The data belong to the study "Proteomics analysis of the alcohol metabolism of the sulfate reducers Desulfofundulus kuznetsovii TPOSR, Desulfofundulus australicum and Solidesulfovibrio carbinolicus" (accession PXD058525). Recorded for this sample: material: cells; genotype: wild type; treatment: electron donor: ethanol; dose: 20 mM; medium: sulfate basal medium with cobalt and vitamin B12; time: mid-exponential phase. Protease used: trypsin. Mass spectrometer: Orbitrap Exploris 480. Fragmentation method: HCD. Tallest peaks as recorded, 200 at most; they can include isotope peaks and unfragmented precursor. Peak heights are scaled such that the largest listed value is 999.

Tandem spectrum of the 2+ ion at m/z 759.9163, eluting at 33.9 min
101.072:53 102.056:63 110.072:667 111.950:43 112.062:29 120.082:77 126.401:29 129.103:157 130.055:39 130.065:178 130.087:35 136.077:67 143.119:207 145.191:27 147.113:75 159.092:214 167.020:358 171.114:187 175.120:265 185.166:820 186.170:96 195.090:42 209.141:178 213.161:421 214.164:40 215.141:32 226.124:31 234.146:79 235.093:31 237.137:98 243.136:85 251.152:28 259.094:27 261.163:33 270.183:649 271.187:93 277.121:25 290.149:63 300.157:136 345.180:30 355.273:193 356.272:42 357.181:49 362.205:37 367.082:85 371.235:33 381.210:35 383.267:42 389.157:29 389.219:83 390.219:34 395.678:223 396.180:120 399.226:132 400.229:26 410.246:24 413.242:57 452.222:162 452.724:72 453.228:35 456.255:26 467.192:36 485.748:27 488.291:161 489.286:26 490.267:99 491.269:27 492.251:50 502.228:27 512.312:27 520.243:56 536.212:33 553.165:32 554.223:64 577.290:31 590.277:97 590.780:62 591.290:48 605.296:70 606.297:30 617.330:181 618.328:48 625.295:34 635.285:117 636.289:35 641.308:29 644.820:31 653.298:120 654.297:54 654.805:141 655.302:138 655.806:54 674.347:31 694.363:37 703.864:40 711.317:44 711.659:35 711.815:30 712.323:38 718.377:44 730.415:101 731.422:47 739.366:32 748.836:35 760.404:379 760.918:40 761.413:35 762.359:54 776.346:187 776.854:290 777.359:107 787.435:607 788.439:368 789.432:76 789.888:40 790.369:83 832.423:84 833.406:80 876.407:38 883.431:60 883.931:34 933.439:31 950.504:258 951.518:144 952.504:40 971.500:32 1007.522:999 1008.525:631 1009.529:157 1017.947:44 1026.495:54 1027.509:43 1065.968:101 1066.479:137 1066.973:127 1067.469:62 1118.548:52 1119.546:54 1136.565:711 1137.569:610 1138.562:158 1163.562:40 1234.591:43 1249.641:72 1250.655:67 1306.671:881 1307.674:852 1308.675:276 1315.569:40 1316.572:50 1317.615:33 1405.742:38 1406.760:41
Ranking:
* IVGLEGYGLEVVDR [0.99]
Modified residues: none; Elemental formula: C68H111N17O22; Theoretical neutral mass: 1517.8090 Da; Precursor mass error: +6.0 ppm; Matched intensity: 57%; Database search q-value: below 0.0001; Source protein: Riboflavin biosynthesis protein RibBA (ribBA, A0A4P6HU99); Location: 359-372
What each peak is: 1007.522 (y9+), 1306.671 (y12+), 1307.674 (y12+ iso1), 185.166 (a2+), 1136.565 (y10+), 270.183 (b3+), 1008.525 (y9+ iso1), 1137.569 (y10+ iso1), 787.435 (y7+), 213.161 (b2+), 788.439 (y7+ iso1), 1308.675 (y12+ iso2), 175.120 (y1+), 950.504 (y8+), 143.119 (internal-GL-CO), 355.273 (a4+), 171.114 (internal-GL), 617.330 (y5+), 488.291 (y4+), 1009.529 (y9+ iso2), 300.157 (internal-GLE), 399.226 (internal-VGLE), 730.415 (y6+), 186.170 (a2+ iso1), 271.187 (b3+ iso1), 243.136 (internal-LE), 389.219 (y3+), 1249.641 (y11+), 136.077 (imm Y), 1250.655 (y11+ iso1), 290.149 (y2+), 102.056 (imm E), 1119.546 (y10-NH3+), 1118.548 (y10-H2O+), 357.181 (internal-GLEG), 731.422 (y6+ iso1), 383.267 (b4+), 214.164 (b2+ iso1), 1405.742 (y13+), 694.363 (y13-H2O++), 390.219 (y3+ iso1), 215.141 (internal-LE-CO), 512.312 (b5+), 400.229 (internal-VGLE iso1)